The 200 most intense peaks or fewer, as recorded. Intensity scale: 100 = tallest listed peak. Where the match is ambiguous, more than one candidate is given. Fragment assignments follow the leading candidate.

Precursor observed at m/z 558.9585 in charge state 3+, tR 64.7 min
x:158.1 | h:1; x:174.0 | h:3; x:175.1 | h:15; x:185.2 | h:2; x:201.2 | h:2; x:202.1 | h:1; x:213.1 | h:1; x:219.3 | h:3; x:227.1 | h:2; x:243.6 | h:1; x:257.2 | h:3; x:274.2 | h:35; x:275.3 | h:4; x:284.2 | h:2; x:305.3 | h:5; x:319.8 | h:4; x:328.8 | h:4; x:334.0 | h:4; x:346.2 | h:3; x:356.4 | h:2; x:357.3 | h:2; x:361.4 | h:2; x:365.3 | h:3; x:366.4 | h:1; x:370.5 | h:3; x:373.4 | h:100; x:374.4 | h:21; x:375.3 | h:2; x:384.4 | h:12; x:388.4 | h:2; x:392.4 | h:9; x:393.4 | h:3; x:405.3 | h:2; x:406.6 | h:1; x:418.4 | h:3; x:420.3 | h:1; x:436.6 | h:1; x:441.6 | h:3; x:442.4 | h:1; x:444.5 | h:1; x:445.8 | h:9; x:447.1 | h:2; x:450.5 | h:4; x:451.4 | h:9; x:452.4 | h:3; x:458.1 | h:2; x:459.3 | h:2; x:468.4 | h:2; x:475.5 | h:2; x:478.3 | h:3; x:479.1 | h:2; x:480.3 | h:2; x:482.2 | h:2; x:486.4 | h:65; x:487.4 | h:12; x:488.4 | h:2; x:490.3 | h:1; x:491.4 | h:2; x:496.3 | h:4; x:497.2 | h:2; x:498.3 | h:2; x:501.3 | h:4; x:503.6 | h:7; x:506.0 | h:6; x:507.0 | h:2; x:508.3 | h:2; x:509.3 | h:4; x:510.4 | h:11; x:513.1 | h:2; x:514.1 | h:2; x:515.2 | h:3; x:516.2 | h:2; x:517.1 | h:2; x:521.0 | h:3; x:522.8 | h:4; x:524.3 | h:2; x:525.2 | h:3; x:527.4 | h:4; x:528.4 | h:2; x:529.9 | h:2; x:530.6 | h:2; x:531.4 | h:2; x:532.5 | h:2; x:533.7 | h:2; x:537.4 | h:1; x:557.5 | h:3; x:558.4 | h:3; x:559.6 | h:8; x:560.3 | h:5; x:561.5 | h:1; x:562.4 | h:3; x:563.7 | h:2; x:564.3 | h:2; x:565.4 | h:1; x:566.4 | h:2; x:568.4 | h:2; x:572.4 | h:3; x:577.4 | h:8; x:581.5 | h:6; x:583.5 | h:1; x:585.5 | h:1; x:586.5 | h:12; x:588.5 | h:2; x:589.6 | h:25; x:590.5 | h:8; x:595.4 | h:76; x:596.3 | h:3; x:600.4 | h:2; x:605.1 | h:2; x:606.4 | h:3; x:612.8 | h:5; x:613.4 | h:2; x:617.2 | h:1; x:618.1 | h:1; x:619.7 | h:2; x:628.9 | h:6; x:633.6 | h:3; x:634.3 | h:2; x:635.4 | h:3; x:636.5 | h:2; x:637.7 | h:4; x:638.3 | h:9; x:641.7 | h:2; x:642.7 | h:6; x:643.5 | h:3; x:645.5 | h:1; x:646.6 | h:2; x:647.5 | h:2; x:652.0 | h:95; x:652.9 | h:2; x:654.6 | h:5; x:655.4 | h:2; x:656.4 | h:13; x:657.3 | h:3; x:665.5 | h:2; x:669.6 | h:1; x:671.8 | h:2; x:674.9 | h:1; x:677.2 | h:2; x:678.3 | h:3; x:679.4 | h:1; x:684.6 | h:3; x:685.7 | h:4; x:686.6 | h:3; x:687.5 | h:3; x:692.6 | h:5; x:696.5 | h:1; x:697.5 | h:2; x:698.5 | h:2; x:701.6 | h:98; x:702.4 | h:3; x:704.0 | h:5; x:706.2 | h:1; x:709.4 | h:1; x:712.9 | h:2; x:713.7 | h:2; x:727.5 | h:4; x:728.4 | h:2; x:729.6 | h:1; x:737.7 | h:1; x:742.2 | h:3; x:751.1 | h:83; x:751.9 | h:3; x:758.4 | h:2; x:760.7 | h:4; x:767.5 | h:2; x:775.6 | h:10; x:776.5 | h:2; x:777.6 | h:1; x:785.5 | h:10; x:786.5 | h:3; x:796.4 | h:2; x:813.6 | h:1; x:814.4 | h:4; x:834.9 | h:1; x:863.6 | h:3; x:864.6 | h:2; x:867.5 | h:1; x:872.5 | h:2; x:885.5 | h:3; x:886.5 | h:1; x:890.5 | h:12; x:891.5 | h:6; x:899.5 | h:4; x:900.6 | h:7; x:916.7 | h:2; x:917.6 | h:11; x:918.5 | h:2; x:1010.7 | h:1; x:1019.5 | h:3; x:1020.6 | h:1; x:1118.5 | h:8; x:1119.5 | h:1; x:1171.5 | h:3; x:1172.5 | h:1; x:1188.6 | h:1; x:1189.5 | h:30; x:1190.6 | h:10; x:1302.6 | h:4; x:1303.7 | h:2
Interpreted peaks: y1 +R = 175.1, y2 +V = 274.2, y3 +V = 373.4, y4 +I = 486.4, y6 +W[+31.9898]A = 775.6, y7 +D = 890.5, y7^2 = 445.8, y8 +E = 1019.5, y8^2 = 510.4, b1 +[+304.2054]-S = 392.4, b3 +YT = 656.4, b4 +E = 785.5, b6 +DW[+31.9898] = 1118.5, b7 +A = 1189.5, b7^2 = 595.4, b8 +I = 1302.6, b8^2 = 652.0, b9^2 +V = 701.6, b10^2 +V = 751.1, y2-17 = 257.2, b3-18 = 638.3, b7-18^2 = 586.5, a2 = 527.4, y3+i = 374.4, b1+i = 393.4, y4+i = 487.4, b3+i = 657.3, y6+i = 776.5, b4+i = 786.5, y7+i = 891.5, y8+i = 1020.6, b6+i = 1119.5, b7+i = 1190.6, b8+i = 1303.7
Best hit: [+304.2054]-SYTEDW[+31.9898]AIVVR [0.70]; alternatively anything else [0.30]
Precursor neutral mass: 1673.854 Da

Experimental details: The biological source of the sample is Rattus rattus. Sample conditions: material: INS-1E insulinoma cells; strain: INS-1E. The digesting enzyme was trypsin. MS2 spectra: CID, acquired on LTQ Orbitrap Velos. Fragments were measured at unit resolution, so match them within 0.5 m/z.